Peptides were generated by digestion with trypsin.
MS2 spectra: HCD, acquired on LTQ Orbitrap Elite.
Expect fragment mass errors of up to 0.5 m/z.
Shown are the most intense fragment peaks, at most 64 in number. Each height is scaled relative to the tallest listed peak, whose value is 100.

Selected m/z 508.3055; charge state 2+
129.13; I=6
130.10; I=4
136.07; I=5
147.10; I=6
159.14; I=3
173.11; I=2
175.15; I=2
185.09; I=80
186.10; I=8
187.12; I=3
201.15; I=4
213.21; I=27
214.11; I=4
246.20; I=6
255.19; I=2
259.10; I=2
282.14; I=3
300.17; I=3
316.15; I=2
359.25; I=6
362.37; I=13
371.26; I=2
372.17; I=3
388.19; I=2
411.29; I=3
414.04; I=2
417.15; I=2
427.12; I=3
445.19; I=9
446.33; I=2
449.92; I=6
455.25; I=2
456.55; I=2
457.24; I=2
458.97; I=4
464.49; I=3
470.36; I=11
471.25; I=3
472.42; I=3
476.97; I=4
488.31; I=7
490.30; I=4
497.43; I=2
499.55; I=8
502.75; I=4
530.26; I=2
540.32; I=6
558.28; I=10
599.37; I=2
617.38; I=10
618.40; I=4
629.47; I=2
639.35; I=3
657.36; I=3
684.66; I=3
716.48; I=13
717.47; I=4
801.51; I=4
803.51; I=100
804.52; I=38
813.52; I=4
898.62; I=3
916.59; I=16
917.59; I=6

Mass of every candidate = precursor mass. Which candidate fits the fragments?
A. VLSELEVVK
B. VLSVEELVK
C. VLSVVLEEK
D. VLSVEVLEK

B (VLSVEELVK). Matches among the b and y ions: 8 for A, 12 for B, 8 for C and 9 for D.

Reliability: secure
Peak assignments: y1 +K at 147.10, y2 +V at 246.20, y3 +L at 359.25, y4 +E at 488.31, y5 +E at 617.38, y6 +V at 716.48, y7 +S at 803.51, y8 +L at 916.59, b2 +VL at 213.21, b3 +S at 300.17, b6 +VEE at 657.36, y1-H2O at 129.13, y4-H2O at 470.36, y5-H2O at 599.37, y8-H2O at 898.62, b3-H2O at 282.14, b6-H2O at 639.35, a2 at 185.09, a4 at 371.26, parent-H2O²⁺ at 499.55, y5+i at 618.40, y6+i at 717.47, y7+i at 804.52, y8+i at 917.59